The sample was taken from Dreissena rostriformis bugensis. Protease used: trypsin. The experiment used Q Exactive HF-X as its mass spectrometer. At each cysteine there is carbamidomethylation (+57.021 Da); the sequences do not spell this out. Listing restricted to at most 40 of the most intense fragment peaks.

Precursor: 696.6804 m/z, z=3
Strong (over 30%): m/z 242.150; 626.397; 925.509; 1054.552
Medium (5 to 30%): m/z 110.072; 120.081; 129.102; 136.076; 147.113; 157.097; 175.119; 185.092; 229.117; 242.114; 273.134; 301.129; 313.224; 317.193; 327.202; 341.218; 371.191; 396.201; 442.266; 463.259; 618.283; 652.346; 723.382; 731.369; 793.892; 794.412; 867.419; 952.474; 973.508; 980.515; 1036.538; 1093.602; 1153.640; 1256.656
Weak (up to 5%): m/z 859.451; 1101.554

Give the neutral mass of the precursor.
The m/z less the proton mass (1.00728), all multiplied by 3, is 2087.019 Da.

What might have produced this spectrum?
SPGIFNEELQNKIEENAR - 99%

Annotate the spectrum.
immonium F 120.08
a2 157.10
y1 175.12
b2 185.09
b3 242.11
y5-17^2+ 301.13
int ELQ 371.19
y5 618.28
y6 731.37
y13^2+ 793.89
y7 859.45
y14^2+ 867.42
y16^2+ 952.47
y8 973.51
y9 1101.55

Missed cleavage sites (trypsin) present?
No cut occurred after K12, so the count is 1.

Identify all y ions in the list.
y1, y5, y6, y7, y8, y9, y13, y14 and y16.

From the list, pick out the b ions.
b2 and b3.

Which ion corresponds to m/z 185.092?
The m/z 185.092 peak is b2, meaning the first 2 residues (SP), charge 1+.